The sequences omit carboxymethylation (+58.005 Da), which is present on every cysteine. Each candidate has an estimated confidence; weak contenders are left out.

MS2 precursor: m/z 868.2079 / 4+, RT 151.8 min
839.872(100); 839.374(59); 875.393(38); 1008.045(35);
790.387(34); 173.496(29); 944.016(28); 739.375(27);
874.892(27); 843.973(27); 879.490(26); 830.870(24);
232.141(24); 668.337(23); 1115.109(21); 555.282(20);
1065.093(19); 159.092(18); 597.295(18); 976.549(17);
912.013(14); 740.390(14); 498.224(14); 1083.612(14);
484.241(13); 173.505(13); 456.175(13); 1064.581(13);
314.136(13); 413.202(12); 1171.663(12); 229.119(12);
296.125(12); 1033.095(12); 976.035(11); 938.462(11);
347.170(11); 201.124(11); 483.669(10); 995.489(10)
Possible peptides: {"VEESVVNQGWITLQEAGINLDRNTLAAM[+15.9949]LIR": "strong"}
Mods: oxidation on M28
Calculated mass: 3468.8035 Da
Error: -0.3 ppm
Bonds covered: 8 of 30
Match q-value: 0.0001
Protein match: Bifunctional ligase/repressor BirA (birA, P06709)
Residues: 214-244
Taxon: Escherichia coli
Observed mass: 3468.802 Da
Order not fixed by the main ion series: V1-E2, E3-W10, G17-R31
Annotation:
y15^2+ 843.97
y16^2+ 879.49
y17^2+ 944.02
y18^2+ 1008.05
y19^2+ 1064.58
y20^2+ 1115.11
y21^2+ 1171.66
b2 229.12
y17-CH4SO^2+ 912.01
a2 201.12
imm W 159.09

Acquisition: The sample derives from Homo sapiens. Conditions of this sample: material: immortalized podocytes, streptavidin pulldown; treatment: BioID bait Cdc42; genotype: wild type. Digest: trypsin. The instrument used was Orbitrap Fusion.